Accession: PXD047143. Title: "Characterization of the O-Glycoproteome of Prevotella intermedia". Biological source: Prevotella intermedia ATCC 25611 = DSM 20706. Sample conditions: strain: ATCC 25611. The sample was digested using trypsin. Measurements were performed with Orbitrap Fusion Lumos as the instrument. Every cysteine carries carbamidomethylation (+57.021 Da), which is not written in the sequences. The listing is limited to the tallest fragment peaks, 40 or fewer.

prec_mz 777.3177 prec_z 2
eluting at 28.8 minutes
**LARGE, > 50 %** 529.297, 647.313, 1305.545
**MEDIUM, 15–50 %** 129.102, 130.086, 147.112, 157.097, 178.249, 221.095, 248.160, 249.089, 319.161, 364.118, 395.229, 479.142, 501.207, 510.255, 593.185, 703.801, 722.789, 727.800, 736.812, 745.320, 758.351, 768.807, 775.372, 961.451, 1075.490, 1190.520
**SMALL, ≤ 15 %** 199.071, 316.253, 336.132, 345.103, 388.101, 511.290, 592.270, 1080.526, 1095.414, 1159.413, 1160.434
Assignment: M[Oxidation]TDDNWQHDFTK
Confidence: 0.99
Mass error: -2.8 ppm
Intensity explained: 70%
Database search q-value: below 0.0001
Measured neutral mass: 1552.621 Da
Stretches of unproven order: none
Peaks accounted for: 647.313 y_5; 1305.545 y_10; 510.255 y_4; 248.160 y_2; 395.229 y_3; 745.320 precursor-CH4SO++; 775.372 y_6; 147.112 y_1; 961.451 y_7; 129.102 y_1-H2O; 1190.520 y_9; 758.351 y_6-NH3; 130.086 y_1-NH3; 221.095 a_2; 249.089 b_2; 1075.490 y_8; 768.807 precursor-NH3++; 593.185 b_5; 364.118 b_3; 703.801 y_11++; 479.142 b_4; 501.207 int(HDFT); 1095.414 b_9-CH4SO; 1159.413 b_9; 345.103 int(DDN)